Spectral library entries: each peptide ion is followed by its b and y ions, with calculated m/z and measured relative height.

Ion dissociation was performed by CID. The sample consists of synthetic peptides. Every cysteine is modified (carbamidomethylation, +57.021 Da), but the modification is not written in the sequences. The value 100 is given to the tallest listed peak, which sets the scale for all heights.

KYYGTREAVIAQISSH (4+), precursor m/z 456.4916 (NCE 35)
591.319 | 100 "b10²⁺"
626.838 | 57 "b11²⁺"
418.228 | 47 "b11³⁺"
443.225 | 45 "y4"
690.867 | 41 "b12²⁺"
330.141 | 34 "y3"
498.609 | 33 "b13³⁺"
534.777 | 26 "b9²⁺"
571.283 | 15 "y5"
286.145 | 10 "y5²⁺"
321.664 | 9 "y6²⁺"
394.549 | 5 "b10³⁺"
222.116 | 4 "y4²⁺"
642.321 | 4 "y6"
156.077 | 3 "y1"
243.109 | 2 "y2"
556.630 | 2 "b15³⁺"
485.243 | 1 "b8²⁺"
378.206 | 1 "y7²⁺"
512.250 | 1 "b4"
747.409 | 1 "b13²⁺"
656.354 | 1 "y12²⁺"
605.831 | 1 "y11²⁺"
427.740 | 1 "y8²⁺"
385.203 | 1 "b6²⁺"
511.267 | 1 "y14³⁺"
565.621 | 1 "y15³⁺"
449.725 | 1 "b7²⁺"
356.854 | 1 "b9³⁺"
613.298 | 1 "b5"
404.223 | 1 "y11³⁺"
463.259 | 1 "y9²⁺"
755.405 | 1 "y7"
684.865 | 1 "y13²⁺"
292.166 | 1 "b2"
228.118 | 1 "b3²⁺"
769.399 | 1 "b6"
257.138 | 1 "b6³⁺"
766.397 | 1 "y14²⁺"
834.441 | 1 "b15²⁺"
1054.553 | 1 "y10"
1068.547 | 1 "b9"
1252.668 | 1 "b11"

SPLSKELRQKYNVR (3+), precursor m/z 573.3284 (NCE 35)
710.905 | 100 "y11²⁺"
767.447 | 84 "y12²⁺"
538.820 | 65 "y8²⁺"
667.389 | 41 "y10²⁺"
603.341 | 20 "y9²⁺"
551.294 | 15 "y4"
642.346 | 11 "b6"
772.433 | 10 "b13²⁺"
807.447 | 7 "y6"
456.269 | 6 "b8²⁺"
175.119 | 6 "y1"
298.176 | 5 "b3"
482.278 | 5 "y7²⁺"
513.303 | 4 "b5"
385.208 | 4 "b4"
815.973 | 4 "y13²⁺"
520.298 | 3 "b9²⁺"
584.346 | 3 "b10²⁺"
679.389 | 3 "y5"
388.230 | 3 "y3"
185.092 | 2 "b2"
722.899 | 2 "b12²⁺"
276.150 | 2 "y4²⁺"
404.227 | 2 "y6²⁺"
755.430 | 2 "b7"
340.198 | 1 "y5²⁺"
665.878 | 1 "b11²⁺"
274.187 | 1 "y2"
257.155 | 1 "b5²⁺"
911.531 | 1 "b8"
963.548 | 1 "y7"
378.219 | 1 "b7²⁺"
1039.589 | 1 "b9"
1167.684 | 1 "b10"

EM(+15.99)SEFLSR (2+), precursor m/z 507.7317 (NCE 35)
262.151 | 100 "y2"
522.303 | 92 "y4"
375.235 | 71 "y3"
738.378 | 47 "y6"
651.346 | 14 "y5"
364.117 | 12 "b3"
175.119 | 7 "y1"
277.085 | 5 "b2"
753.312 | 2 "b6"
443.210 | 2 "y7²⁺"
493.160 | 2 "b4"
369.693 | 1 "y6²⁺"
640.228 | 1 "b5"
840.344 | 1 "b7"
885.413 | 1 "y7"
326.177 | 1 "y5²⁺"

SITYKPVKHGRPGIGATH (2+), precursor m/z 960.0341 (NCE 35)
1326.739 | 100 "y13"
1002.523 | 48 "y10"
865.464 | 33 "y9"
882.499 | 18 "b17²⁺"
859.976 | 18 "y16²⁺"
727.921 | 16 "y14²⁺"
1267.727 | 15 "b11"
1130.618 | 14 "y11"
652.341 | 10 "y7"
917.545 | 9 "b8"
809.452 | 8 "y15²⁺"
831.976 | 7 "b16²⁺"
789.451 | 5 "b7"
663.873 | 5 "y13²⁺"
1054.604 | 4 "b9"
1454.834 | 4 "y14"
808.442 | 4 "y8"
1229.686 | 4 "y12"
690.382 | 3 "b6"
302.171 | 3 "b3"
593.329 | 2 "b5"
767.946 | 2 "b14²⁺"
634.367 | 2 "b11²⁺"
916.518 | 2 "y17²⁺"
465.234 | 2 "b4"
1111.626 | 2 "b10"
796.457 | 1 "b15²⁺"
1534.885 | 1 "b14"
1617.897 | 1 "y15"
1718.945 | 1 "y16"
1662.944 | 1 "b16"
385.183 | 1 "y4"
1591.907 | 1 "b15"
1763.991 | 1 "b17"
555.289 | 1 "y6"
1364.780 | 1 "b12"
498.267 | 1 "y5"

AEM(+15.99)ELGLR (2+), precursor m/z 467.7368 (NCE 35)
288.203 | 100 "y2"
432.218 | 96 "y7²⁺"
760.355 | 46 "b7"
175.119 | 45 "y1"
647.271 | 41 "b6"
587.351 | 8 "y5"
863.429 | 5 "y7"
201.087 | 2 "b2"
345.224 | 1 "y3"
294.179 | 1 "y5²⁺"
477.165 | 1 "b4"
590.249 | 1 "b5"
734.387 | 1 "y6"
348.122 | 1 "b3"

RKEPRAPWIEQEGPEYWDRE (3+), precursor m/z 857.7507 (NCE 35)
1079.503 | 100 "y17²⁺"
1134.545 | 77 "b18²⁺"
1134.653 | 77 "b9"
760.902 | 38 "b12²⁺"
902.460 | 34 "b15²⁺"
1051.448 | 29 "y8"
632.352 | 21 "b10²⁺"
768.331 | 17 "y5"
1208.072 | 13 "y19²⁺"
414.246 | 11 "b3"
983.992 | 11 "b16²⁺"
304.162 | 10 "y2"
789.413 | 9 "b13²⁺"
994.427 | 8 "y7"
1308.549 | 7 "y10"
1144.024 | 6 "y18²⁺"
285.203 | 5 "b2"
1180.491 | 4 "y9"
605.268 | 4 "y4"
696.381 | 4 "b11²⁺"
837.939 | 4 "b14²⁺"
1437.592 | 3 "y11"
1077.032 | 3 "b17²⁺"
567.830 | 3 "b9²⁺"
497.717 | 3 "y7²⁺"
334.204 | 3 "b5²⁺"
775.842 | 3 "y12²⁺"
511.288 | 3 "b8²⁺"
511.299 | 3 "b4"
369.722 | 2 "b6²⁺"
1833.808 | 2 "y14"
738.437 | 2 "b6"
917.408 | 2 "y14²⁺"
667.400 | 1 "b5"
419.188 | 1 "y3"
1391.754 | 1 "b11"
1550.676 | 1 "y12"
1030.977 | 1 "y16²⁺"
526.228 | 1 "y8²⁺"
897.374 | 1 "y6"
1904.845 | 1 "y15"
1021.569 | 1 "b8"
1263.696 | 1 "b10"
719.299 | 1 "y11²⁺"
952.926 | 1 "y15²⁺"
835.490 | 1 "b7"
418.248 | 1 "b7²⁺"
1212.596 | 1 "b19²⁺"
868.881 | 1 "y13²⁺"
1520.797 | 1 "b12"
1736.755 | 1 "y13"
256.153 | 1 "b4²⁺"
449.190 | 1 "y6²⁺"
303.138 | 1 "y4²⁺"

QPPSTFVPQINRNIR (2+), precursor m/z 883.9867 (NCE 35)
771.431 | 100 "y13²⁺"
819.957 | 25 "y14²⁺"
796.931 | 21 "b14²⁺"
854.441 | 16 "b8"
1010.585 | 14 "y8"
1592.854 | 13 "b14"
740.389 | 10 "b13²⁺"
1541.855 | 7 "y13"
628.865 | 6 "y10²⁺"
1444.802 | 5 "y12"
757.388 | 4 "b7"
785.474 | 4 "y6"
672.390 | 4 "y5"
555.331 | 4 "y9²⁺"
679.389 | 4 "y11²⁺"
658.320 | 3 "b6"
558.347 | 3 "y4"
1479.770 | 3 "b13"
1256.722 | 2 "y10"
1109.654 | 2 "y9"
288.203 | 2 "y2"
402.246 | 2 "y3"
511.251 | 2 "b5"
683.367 | 2 "b12²⁺"
1209.626 | 1 "b11"
913.533 | 1 "y7"
1365.727 | 1 "b12"
1095.583 | 1 "b10"
457.270 | 1 "y7²⁺"
1357.770 | 1 "y11"
982.499 | 1 "b9"
323.171 | 1 "b3"
1638.907 | 1 "y14"

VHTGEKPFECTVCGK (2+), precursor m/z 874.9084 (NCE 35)
1097.475 | 100 "y9"
756.845 | 66 "y13²⁺"
1512.682 | 40 "y13"
853.354 | 30 "y7"
652.341 | 28 "b6"
1411.634 | 27 "y12"
825.374 | 25 "y14²⁺"
1225.570 | 23 "y10"
1385.652 | 23 "b12"
524.246 | 21 "b5"
724.312 | 21 "y6"
364.165 | 19 "y3"
1025.505 | 16 "b9"
338.182 | 12 "b3"
564.281 | 9 "y5"
773.345 | 5 "b13²⁺"
749.394 | 5 "b7"
1286.583 | 5 "b11"
706.321 | 5 "y12²⁺"
613.289 | 4 "y10²⁺"
463.233 | 4 "y4"
693.330 | 4 "b12²⁺"
1354.613 | 4 "y11"
1000.423 | 4 "y8"
395.204 | 4 "b4"
1545.682 | 3 "b13"
643.795 | 3 "b11²⁺"
513.256 | 3 "b9²⁺"
896.462 | 3 "b8"
1185.536 | 2 "b10"
549.241 | 1 "y9²⁺"
375.201 | 1 "b7²⁺"
1602.704 | 1 "b14"
427.181 | 1 "y7²⁺"

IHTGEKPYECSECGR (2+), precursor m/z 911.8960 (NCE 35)
1157.435 | 100 "y9"
786.825 | 36 "y13²⁺"
1285.530 | 20 "y10"
1471.594 | 17 "y12"
855.354 | 15 "y14²⁺"
666.357 | 13 "b6"
1572.642 | 12 "y13"
768.276 | 12 "y6"
538.262 | 11 "b5"
897.319 | 7 "y7"
1055.516 | 6 "b9"
352.198 | 5 "b3"
1060.382 | 4 "y8"
736.301 | 4 "y12²⁺"
608.246 | 4 "y5"
608.277 | 4 "b10²⁺"
392.171 | 3 "y3"
1414.573 | 3 "y11"
643.269 | 3 "y10²⁺"
1431.621 | 3 "b12"
521.214 | 2 "y4"
926.473 | 1 "b8"
409.219 | 1 "b4"
763.410 | 1 "b7"
1215.546 | 1 "b10"
579.221 | 1 "y9²⁺"
716.314 | 1 "b12²⁺"
1591.652 | 1 "b13"
707.790 | 1 "y11²⁺"
1648.673 | 1 "b14"
1709.701 | 1 "y14"
1302.578 | 1 "b11"
449.163 | 1 "y7²⁺"

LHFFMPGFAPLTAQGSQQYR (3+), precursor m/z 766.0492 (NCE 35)
738.353 | 100 "y6"
1061.514 | 90 "b19²⁺"
624.820 | 89 "y11²⁺"
680.350 | 55 "b12²⁺"
1048.507 | 54 "b9"
866.411 | 45 "y7"
808.408 | 44 "b15²⁺"
915.953 | 43 "b17²⁺"
681.331 | 37 "y5"
810.910 | 32 "y15²⁺"
937.449 | 30 "y8"
715.868 | 30 "b13²⁺"
676.328 | 28 "b5"
979.983 | 27 "b18²⁺"
977.470 | 26 "b8"
851.924 | 25 "b16²⁺"
466.241 | 25 "y3"
660.339 | 21 "y12²⁺"
594.299 | 20 "y4"
779.897 | 20 "b14²⁺"
1248.633 | 19 "y11"
524.757 | 18 "b9²⁺"
1151.580 | 17 "y10"
338.182 | 15 "y2"
489.239 | 15 "b8²⁺"
1023.499 | 15 "y18²⁺"
573.284 | 14 "b10²⁺"
629.826 | 14 "b11²⁺"
1038.496 | 13 "y9"
830.402 | 10 "b7"
576.294 | 8 "y10²⁺"
949.965 | 8 "y17²⁺"
876.430 | 8 "y16²⁺"
519.752 | 7 "y9²⁺"
1258.644 | 7 "b11"
433.709 | 6 "y7²⁺"
469.228 | 6 "y8²⁺"
398.219 | 4 "b3"
1319.670 | 3 "y12"
545.287 | 3 "b4"
773.380 | 3 "b6"
1359.692 | 3 "b12"
1145.560 | 3 "b10"
251.150 | 2 "b2"
387.194 | 2 "b6²⁺"
341.169 | 2 "y5²⁺"
1430.729 | 1 "b13"
273.147 | 1 "b4²⁺"
1615.809 | 1 "b15"
1702.841 | 1 "b16"

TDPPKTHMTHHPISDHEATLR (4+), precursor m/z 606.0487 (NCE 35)
735.704 | 100 "y19³⁺"
569.796 | 17 "y10²⁺"
703.353 | 11 "y18³⁺"
460.288 | 10 "y4"
363.698 | 8 "y6²⁺"
589.330 | 8 "y5"
638.326 | 8 "y11²⁺"
848.399 | 5 "b15²⁺"
425.886 | 4 "y11³⁺"
471.573 | 4 "y12³⁺"
757.379 | 4 "y13²⁺"
642.301 | 4 "b11²⁺"
671.002 | 3 "y17³⁺"
628.304 | 3 "y16³⁺"
706.855 | 3 "y12²⁺"
1138.585 | 3 "y10"
217.082 | 3 "b2"
928.448 | 3 "y8"
573.772 | 3 "b10²⁺"
726.389 | 2 "y6"
678.315 | 2 "b18³⁺"
389.198 | 2 "b7²⁺"
389.251 | 2 "y3"
464.728 | 2 "y8²⁺"
565.935 | 2 "b15³⁺"
777.389 | 2 "b7"
822.899 | 1 "y14²⁺"
611.621 | 1 "b16³⁺"
640.330 | 1 "b6"
1067.492 | 1 "b19²⁺"
521.270 | 1 "y9²⁺"
711.997 | 1 "b19³⁺"
747.370 | 1 "b13²⁺"
421.212 | 1 "y7²⁺"
1054.526 | 1 "y18²⁺"
774.047 | 1 "y20³⁺"
380.200 | 1 "y10³⁺"
908.429 | 1 "b8"
891.429 | 1 "y15²⁺"
1041.532 | 1 "y9"
749.692 | 1 "b20³⁺"
175.119 | 1 "y1"
594.622 | 1 "y15³⁺"
841.416 | 1 "y7"
916.928 | 1 "b16²⁺"
1146.536 | 1 "b10"
314.135 | 1 "b3"
281.144 | 1 "y7³⁺"
1006.000 | 1 "y17²⁺"
288.203 | 1 "y2"
428.536 | 1 "b11³⁺"
1009.477 | 1 "b9"
195.129 | 1 "y3²⁺"
347.849 | 1 "y9³⁺"
382.850 | 1 "b10³⁺"
295.169 | 1 "y5²⁺"
337.164 | 1 "b9³⁺"
1275.644 | 1 "y11"
270.145 | 1 "b5²⁺"
1283.595 | 1 "b11"
310.154 | 1 "y8³⁺"
1160.566 | 1 "y20²⁺"

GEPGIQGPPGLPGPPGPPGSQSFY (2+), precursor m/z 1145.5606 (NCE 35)
1287.600 | 100 "y13"
1003.521 | 87 "b11"
1708.833 | 18 "y18"
1651.812 | 9 "y17"
1133.526 | 8 "y11"
1408.722 | 7 "b16"
882.399 | 7 "y8"
582.288 | 6 "b6"
1836.891 | 6 "y19"
1157.595 | 5 "b13"
639.310 | 5 "b7"
1400.684 | 3 "y14"
890.437 | 3 "b10"
1036.473 | 2 "y10"
454.230 | 2 "b5"
1554.759 | 2 "y16"
1100.573 | 2 "b12"
1254.648 | 2 "b14"
1190.548 | 1 "y12"
736.362 | 1 "b8"
1874.940 | 1 "b21"
1746.881 | 1 "b20"
1505.775 | 1 "b17"
1659.849 | 1 "b19"
1457.706 | 1 "y15"
939.421 | 1 "y9"
785.346 | 1 "y7"
1351.700 | 1 "b15"
833.415 | 1 "b9"
544.240 | 1 "y4"
1961.972 | 1 "b22"
688.294 | 1 "y6"
631.272 | 1 "y5"
1602.828 | 1 "b18"
1949.976 | 1 "y20"
416.182 | 1 "y3"
329.150 | 1 "y2"
341.146 | 1 "b4"

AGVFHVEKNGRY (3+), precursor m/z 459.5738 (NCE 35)
575.294 | 100 "y9²⁺"
624.828 | 70 "y10²⁺"
653.339 | 53 "y11²⁺"
501.759 | 40 "y8²⁺"
383.696 | 21 "y6²⁺"
509.247 | 19 "y4"
433.230 | 17 "y7²⁺"
182.081 | 15 "y1"
228.134 | 8 "b3"
395.204 | 7 "y3"
740.373 | 7 "b7"
375.203 | 7 "b4"
319.174 | 6 "y5²⁺"
512.262 | 6 "b5"
491.759 | 5 "b9²⁺"
637.342 | 5 "y5"
434.737 | 5 "b8²⁺"
611.330 | 4 "b6"
865.453 | 3 "y7"
370.690 | 3 "b7²⁺"
338.182 | 3 "y2"
766.384 | 2 "y6"
255.127 | 2 "y4²⁺"
868.468 | 2 "b8"
520.270 | 1 "b10²⁺"
198.106 | 1 "y3²⁺"
129.066 | 1 "b2"
1002.512 | 1 "y8"